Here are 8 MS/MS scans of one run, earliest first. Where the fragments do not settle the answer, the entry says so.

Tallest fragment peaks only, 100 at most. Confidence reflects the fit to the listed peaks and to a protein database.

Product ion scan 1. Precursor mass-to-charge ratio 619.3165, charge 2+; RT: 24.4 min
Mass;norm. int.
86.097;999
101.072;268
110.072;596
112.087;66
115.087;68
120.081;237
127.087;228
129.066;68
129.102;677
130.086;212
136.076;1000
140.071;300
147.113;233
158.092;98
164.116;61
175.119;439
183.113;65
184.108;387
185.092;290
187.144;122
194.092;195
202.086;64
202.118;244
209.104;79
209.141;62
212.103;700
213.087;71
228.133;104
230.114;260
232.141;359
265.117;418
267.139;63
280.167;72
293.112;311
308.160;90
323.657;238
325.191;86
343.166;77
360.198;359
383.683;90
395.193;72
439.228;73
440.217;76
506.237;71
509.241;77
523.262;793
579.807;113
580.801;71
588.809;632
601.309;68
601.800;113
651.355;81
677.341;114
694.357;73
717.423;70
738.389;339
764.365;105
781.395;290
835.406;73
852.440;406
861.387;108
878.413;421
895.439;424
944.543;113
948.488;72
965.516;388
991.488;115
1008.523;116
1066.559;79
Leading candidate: QTINSK(carb)YQGR
Conf.: highly likely, 90%
Theoretical neutral mass: 1236.6211 Da
Explained intensity: 49%
Protein's organism: Dreissena polymorpha
Peak annotations:
- 175.119: y1 +R
- 232.141: y2 +G
- 360.198: y3 +Q
- 523.262: y4 +Y
- 694.357: y5 +K(carb)
- 781.395: y6 +S
- 895.439: y7 +N
- 1008.523: y8 +I
- 230.114: b2 +QT
- 158.092: y1-NH3
- 506.237: y4-NH3
- 677.341: y5-NH3
- 764.365: y6-NH3
- 878.413: y7-NH3
- 991.488: y8-NH3
- 212.103: b2-H2O
- 213.087: b2-NH3
- 325.191: b3-H2O
- 439.228: b4-H2O
- 440.217: b4-NH3
- 101.072: a1
- 202.118: a2
- 228.133: internal IN
- 86.097: L/I immonium
- 112.087: R-NH3 immonium
- 136.076: Y immonium

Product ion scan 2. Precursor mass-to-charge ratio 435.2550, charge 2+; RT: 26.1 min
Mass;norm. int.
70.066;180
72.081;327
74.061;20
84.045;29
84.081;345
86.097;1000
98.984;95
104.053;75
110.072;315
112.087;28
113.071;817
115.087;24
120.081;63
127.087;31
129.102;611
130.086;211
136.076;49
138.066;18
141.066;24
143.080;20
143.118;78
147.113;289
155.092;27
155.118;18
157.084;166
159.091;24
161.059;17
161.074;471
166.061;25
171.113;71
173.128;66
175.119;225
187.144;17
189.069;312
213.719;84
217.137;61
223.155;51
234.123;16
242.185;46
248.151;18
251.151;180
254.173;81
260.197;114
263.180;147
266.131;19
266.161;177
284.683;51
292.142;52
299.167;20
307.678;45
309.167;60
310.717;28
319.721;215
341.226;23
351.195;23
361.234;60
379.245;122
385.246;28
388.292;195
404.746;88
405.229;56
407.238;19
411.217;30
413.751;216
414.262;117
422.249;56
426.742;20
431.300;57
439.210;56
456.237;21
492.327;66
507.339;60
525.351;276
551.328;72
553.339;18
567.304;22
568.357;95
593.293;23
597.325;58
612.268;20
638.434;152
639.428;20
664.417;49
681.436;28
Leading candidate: GMLHK(carb)LK
Conf.: about even, 50%
Lower-ranked matches: (carb)-GMLHKLK [less likely, 35%]
The peaks do not settle the modification site.
Protein's organism: Dreissena polymorpha
Peak annotations, taking the likeliest candidate:
- 147.113: y1 +K
- 260.197: y2 +L
- 431.300: y3 +K(carb)
- 568.357: y4 +H
- 284.683: y4++
- 681.436: y5 +L
- 341.226: y5++
- 189.069: b2 +GM
- 439.210: b4 +LH
- 129.102: y1-H2O
- 130.086: y1-NH3
- 242.185: y2-H2O
- 551.328: y4-NH3
- 664.417: y5-NH3
- 593.293: b5-NH3
- 161.074: a2
- 411.217: a4
- 426.742: precursor-NH3++
- 422.249: internal LHK(carb)
- 84.081: K-NH3 immonium
- 86.097: L/I immonium
- 104.053: M immonium
- 110.072: H immonium

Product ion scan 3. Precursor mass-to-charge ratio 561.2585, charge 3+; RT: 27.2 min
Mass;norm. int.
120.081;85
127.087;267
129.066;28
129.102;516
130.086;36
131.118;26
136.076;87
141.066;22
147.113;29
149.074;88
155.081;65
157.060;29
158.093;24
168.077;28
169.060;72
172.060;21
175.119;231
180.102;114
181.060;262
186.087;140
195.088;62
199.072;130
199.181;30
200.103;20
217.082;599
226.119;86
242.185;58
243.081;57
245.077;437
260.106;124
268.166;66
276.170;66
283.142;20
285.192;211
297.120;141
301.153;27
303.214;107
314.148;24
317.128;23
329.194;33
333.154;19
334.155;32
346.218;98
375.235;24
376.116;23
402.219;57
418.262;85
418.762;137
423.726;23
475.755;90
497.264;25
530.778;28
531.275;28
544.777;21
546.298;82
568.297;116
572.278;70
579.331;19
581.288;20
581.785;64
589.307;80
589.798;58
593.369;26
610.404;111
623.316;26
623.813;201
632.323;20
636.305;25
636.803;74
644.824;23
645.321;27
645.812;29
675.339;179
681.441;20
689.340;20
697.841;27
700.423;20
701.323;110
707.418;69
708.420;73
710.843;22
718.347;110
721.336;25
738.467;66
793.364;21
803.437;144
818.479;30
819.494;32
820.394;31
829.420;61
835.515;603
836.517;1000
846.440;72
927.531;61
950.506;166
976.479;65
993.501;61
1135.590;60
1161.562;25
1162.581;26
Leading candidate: DEMQGQFKENEK(carb)R
Conf.: highly likely, 90%
Theoretical neutral mass: 1680.7526 Da
Explained intensity: 26%
Protein's organism: Dreissena polymorpha
Peak annotations:
- 175.119: y1 +R
- 346.218: y2 +K(carb)
- 589.307: y4 +NE
- 718.347: y5 +E
- 846.440: y6 +K
- 423.726: y6++
- 993.501: y7 +F
- 497.264: y7++
- 589.798: y9++ +GQ
- 245.077: b2 +DE
- 376.116: b3 +M
- 158.093: y1-NH3
- 329.194: y2-NH3
- 572.278: y4-NH3
- 701.323: y5-NH3
- 829.420: y6-NH3
- 976.479: y7-NH3
- 1161.562: y9-NH3
- 581.288: y9-NH3++
- 644.824: y10-H2O++
- 645.321: y10-NH3++
- 710.843: y11-NH3++
- 217.082: a2
- 314.148: internal QGQ
- 317.128: internal MQG
- 333.154: internal GQF
- 120.081: F immonium

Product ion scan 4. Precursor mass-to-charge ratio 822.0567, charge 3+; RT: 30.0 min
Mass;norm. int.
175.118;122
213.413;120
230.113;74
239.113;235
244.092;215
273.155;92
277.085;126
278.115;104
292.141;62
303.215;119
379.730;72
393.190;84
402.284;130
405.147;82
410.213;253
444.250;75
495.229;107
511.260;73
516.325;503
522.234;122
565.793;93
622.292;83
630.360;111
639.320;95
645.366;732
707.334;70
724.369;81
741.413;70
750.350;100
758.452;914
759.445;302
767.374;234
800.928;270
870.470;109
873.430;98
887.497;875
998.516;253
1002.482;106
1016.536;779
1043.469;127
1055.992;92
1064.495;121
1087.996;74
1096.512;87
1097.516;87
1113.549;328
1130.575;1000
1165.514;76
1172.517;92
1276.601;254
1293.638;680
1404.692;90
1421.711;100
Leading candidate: TK(carb)HTQQM(ox)EQYNEELENVRK
Conf.: more likely than not, 75%
Lower-ranked matches: (carb)-TKHTQQM(ox)EQYNEELENVRK [less likely, 15%]
The peaks do not settle the modification site.
Peak annotations, taking the likeliest candidate:
- 303.215: y2 +RK
- 402.284: y3 +V
- 516.325: y4 +N
- 645.366: y5 +E
- 758.452: y6 +L
- 379.730: y6++
- 887.497: y7 +E
- 444.250: y7++
- 1016.536: y8 +E
- 1130.575: y9 +N
- 565.793: y9++
- 1293.638: y10 +Y
- 1421.711: y11 +Q
- 1096.512: y17++
- 273.155: b2 +TK(carb)
- 410.213: b3 +H
- 511.260: b4 +T
- 639.320: b5 +Q
- 767.374: b6 +Q
- 1043.469: b8 +M(ox)E
- 522.234: b8++
- 741.413: y6-NH3
- 870.470: y7-NH3
- 998.516: y8-H2O
- 1113.549: y9-NH3
- 1276.601: y10-NH3
- 1404.692: y11-NH3
- 1087.996: y17-NH3++
- 393.190: b3-NH3
- 622.292: b5-NH3
- 750.350: b6-NH3
- 230.113: internal TQ
- 239.113: internal HT
- 244.092: internal NE
- 277.085: internal M(ox)E
- 278.115: internal YN
- 495.229: internal HTQQ

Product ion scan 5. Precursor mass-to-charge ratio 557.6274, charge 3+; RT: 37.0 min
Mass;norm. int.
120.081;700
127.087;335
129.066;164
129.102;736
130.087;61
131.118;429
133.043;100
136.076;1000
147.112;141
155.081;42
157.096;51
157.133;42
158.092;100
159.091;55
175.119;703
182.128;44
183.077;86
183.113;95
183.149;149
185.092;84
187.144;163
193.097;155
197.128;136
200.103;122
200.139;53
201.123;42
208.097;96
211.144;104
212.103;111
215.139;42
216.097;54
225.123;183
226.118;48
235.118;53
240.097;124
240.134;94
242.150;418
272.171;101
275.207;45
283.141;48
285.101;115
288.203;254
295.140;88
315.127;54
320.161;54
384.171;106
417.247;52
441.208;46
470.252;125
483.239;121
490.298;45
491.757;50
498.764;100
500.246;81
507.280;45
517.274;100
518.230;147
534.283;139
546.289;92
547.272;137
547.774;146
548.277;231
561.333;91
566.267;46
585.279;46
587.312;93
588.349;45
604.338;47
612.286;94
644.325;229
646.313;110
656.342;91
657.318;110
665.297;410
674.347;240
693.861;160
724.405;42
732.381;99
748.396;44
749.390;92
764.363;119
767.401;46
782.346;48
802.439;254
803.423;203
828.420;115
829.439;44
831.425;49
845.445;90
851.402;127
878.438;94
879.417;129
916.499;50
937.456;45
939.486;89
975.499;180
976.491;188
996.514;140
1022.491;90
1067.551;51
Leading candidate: (carb)-LQVGYAGHKQEELR
Conf.: about even, 60%
Peak annotations:
- 175.119: y1 +R
- 288.203: y2 +L
- 417.247: y3 +E
- 546.289: y4 +E
- 674.347: y5 +Q
- 802.439: y6 +K
- 939.486: y7 +H
- 470.252: y7++
- 996.514: y8 +G
- 498.764: y8++
- 1067.551: y9 +A
- 534.283: y9++
- 644.325: y11++ +GY
- 693.861: y12++ +V
- 157.096: b1 +(carb)-L
- 732.381: b7
- 158.092: y1-NH3
- 656.342: y5-H2O
- 657.318: y5-NH3
- 851.402: b8-H2O
- 129.102: a1
- 320.161: internal VGY
- 136.076: Y immonium

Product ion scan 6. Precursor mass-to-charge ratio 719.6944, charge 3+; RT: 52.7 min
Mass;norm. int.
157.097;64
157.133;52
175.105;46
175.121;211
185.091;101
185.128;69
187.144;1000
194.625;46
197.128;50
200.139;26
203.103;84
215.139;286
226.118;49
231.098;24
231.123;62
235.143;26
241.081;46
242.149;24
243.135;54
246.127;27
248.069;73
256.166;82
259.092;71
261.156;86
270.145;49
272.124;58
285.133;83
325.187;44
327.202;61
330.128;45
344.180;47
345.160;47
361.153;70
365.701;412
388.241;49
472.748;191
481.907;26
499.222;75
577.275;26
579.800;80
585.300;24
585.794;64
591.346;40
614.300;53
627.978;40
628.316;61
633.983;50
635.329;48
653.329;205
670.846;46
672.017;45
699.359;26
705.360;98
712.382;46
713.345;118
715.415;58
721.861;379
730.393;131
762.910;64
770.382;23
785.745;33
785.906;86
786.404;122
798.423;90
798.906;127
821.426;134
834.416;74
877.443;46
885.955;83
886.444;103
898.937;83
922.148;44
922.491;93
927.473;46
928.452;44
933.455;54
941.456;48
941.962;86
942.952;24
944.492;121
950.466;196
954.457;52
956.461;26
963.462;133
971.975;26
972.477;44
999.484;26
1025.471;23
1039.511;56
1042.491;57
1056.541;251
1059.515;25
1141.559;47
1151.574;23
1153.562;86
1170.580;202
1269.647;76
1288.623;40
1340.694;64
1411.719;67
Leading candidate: no confident match

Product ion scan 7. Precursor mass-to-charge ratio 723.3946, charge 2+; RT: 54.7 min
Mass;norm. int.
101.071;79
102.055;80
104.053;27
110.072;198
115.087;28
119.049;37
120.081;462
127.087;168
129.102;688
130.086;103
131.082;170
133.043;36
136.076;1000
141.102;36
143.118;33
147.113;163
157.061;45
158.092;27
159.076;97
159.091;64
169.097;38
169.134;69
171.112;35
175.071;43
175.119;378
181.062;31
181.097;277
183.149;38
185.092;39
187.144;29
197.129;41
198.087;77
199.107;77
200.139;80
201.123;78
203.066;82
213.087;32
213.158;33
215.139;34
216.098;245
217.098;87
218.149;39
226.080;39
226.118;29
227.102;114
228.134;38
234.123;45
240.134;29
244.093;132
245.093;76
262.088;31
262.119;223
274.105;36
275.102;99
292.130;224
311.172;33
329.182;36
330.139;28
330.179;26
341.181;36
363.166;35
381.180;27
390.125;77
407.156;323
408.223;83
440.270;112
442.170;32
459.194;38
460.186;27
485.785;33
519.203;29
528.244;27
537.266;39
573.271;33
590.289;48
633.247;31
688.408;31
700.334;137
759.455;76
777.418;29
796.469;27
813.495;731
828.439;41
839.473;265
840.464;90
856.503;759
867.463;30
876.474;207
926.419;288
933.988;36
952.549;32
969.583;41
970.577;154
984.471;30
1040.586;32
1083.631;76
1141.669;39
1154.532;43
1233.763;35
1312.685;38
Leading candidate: FNTNLPATAIGK(carb)R
Conf.: highly likely, 85%
Theoretical neutral mass: 1444.7787 Da
Explained intensity: 26%
Peak annotations:
- 175.119: y1 +R
- 688.408: y6
- 759.455: y7 +A
- 856.503: y8 +P
- 969.583: y9 +L
- 1083.631: y10 +N
- 262.119: b2 +FN
- 363.166: b3 +T
- 590.289: b5 +NL
- 158.092: y1-NH3
- 839.473: y8-NH3
- 952.549: y9-NH3
- 245.093: b2-NH3
- 459.194: b4-H2O
- 460.186: b4-NH3
- 573.271: b5-NH3
- 234.123: a2
- 311.172: internal TNL-H2O
- 329.182: internal TNL
- 330.139: internal NTN
- 341.181: internal PATA
- 120.081: F immonium

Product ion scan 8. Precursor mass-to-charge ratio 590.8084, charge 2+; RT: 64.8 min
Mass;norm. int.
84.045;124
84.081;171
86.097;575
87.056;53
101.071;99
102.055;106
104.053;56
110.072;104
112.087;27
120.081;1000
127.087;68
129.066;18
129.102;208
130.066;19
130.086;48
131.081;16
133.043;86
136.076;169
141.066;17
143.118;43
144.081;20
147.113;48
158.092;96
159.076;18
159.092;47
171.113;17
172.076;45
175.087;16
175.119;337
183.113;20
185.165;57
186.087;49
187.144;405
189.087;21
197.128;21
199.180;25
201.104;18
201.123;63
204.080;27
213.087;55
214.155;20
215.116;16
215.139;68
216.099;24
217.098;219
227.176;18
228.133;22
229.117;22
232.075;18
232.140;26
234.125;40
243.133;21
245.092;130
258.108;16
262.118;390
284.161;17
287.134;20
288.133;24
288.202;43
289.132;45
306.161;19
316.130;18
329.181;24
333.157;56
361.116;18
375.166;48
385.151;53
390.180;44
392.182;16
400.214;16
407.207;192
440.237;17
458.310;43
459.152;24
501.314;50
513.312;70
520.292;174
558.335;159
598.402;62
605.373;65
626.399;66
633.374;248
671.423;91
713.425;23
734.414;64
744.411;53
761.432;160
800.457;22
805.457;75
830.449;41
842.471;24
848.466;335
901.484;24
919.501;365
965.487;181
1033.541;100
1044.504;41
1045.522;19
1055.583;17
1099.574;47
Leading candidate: TIC(cam)AEFAVLR as its M+1 isotope
Conf.: more likely than not, 75%
Peak annotations:
- 175.119: y1 +R
- 288.202: y2 +L
- 458.310: y4 +AV
- 605.373: y5 +F
- 734.414: y6 +E
- 805.457: y7 +A
- 965.487: y8 +C(cam)
- 215.139: b2 +TI
- 375.166: b3 +C(cam)
- 158.092: y1-NH3
- 197.128: b2-H2O
- 187.144: a2
- 361.116: internal C(cam)AE
- 84.045: E-H2O immonium
- 86.097: L/I immonium
- 102.055: E immonium
- 112.087: R-NH3 immonium
- 120.081: F immonium
- 133.043: C(cam) immonium

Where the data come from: The sample was sourced from Dreissena polymorpha. The digest was prepared with trypsin. Mass spectrometer used: Q Exactive HF.